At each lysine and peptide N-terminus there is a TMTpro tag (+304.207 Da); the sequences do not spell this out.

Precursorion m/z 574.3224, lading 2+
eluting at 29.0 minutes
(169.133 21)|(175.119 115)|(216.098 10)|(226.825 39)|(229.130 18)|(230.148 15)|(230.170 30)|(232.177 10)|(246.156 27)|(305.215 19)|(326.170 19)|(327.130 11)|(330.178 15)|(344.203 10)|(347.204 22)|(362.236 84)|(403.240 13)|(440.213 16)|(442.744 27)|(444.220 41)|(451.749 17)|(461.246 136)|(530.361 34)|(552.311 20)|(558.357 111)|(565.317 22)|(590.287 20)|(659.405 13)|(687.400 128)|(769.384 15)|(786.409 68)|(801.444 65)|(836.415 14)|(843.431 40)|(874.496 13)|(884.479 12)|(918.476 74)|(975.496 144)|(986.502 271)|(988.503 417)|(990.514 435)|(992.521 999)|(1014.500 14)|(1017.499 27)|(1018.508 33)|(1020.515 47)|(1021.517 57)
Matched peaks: {"175.119": "y1 +R", "246.156": "y2 +A", "347.204": "y3 +T", "461.246": "y4 +N", "590.287": "y5 +E", "786.409": "y7 +PV", "362.236": "b1 +G", "558.357": "b3 +PV", "687.400": "b4 +E", "801.444": "b5 +N", "229.130": "y2-NH3", "330.178": "y3-NH3", "444.220": "y4-NH3", "769.384": "y7-NH3", "884.479": "b6-H2O", "530.361": "a3", "659.405": "a4", "565.317": "precursor-H2O²⁺", "326.170": "int. PVE", "440.213": "int. PVEN", "305.215": "cleaved tag"}
Assignment: GPVENTAR, 99%
PTMs: only the fixed ones
Share of listed intensity explained: 26%
Backbone bonds with an ion: 6 of 7
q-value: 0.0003
Precursor neutral mass: 1146.630 Da
Order taken from the database: P2-V3

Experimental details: Digestion enzyme: trypsin. Data acquired on Orbitrap Fusion Lumos.